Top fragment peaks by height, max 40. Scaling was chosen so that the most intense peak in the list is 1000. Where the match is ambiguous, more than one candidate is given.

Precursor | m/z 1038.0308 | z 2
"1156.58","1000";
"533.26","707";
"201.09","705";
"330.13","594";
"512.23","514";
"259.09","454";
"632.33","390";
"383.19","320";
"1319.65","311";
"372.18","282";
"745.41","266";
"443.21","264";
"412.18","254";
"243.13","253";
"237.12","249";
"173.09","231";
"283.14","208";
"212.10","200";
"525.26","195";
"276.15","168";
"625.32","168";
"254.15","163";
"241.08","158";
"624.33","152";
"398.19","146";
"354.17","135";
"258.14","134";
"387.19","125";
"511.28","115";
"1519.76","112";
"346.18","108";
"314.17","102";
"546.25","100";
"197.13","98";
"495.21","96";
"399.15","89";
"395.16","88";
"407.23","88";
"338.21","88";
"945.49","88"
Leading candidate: AEELLSLYPNAELVGAEEK
How sure: 99%
Chemical formula: C92H147N21O33
Error: +0.0 ppm
Share of listed intensity explained: 77%
Cleavages seen: 11 of 18
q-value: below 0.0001
From protein: Xaa-Pro dipeptidase (BG04_832, A0A0B6AGJ7)
Measured neutral mass: 2074.047 Da
What each peak is:
a2	173.09
b2	201.09
internal PN	212.10
internal EE-H2O	241.08
internal EL	243.13
y2-H2O	258.14
internal EE	259.09
y2	276.15
internal PNA	283.14
internal AEL	314.17
b3	330.13
internal EEL-H2O	354.17
internal EEL	372.18
y3-H2O	387.19
internal PNAE	412.18
b4	443.21
internal PNAEL	525.26
y5	533.26
internal PNAELV	624.33
b6-H2O	625.32
y6	632.33
y7	745.41
y9	945.49
y11	1156.58
y12	1319.65
y14	1519.76

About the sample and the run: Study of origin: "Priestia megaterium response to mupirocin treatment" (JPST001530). Origin (species): Priestia megaterium NBRC 15308 = ATCC 14581. Recorded for this sample: strain: NBRC 15308 (ATCC 14581). The enzyme used for digestion was trypsin. Instrument | Q Exactive.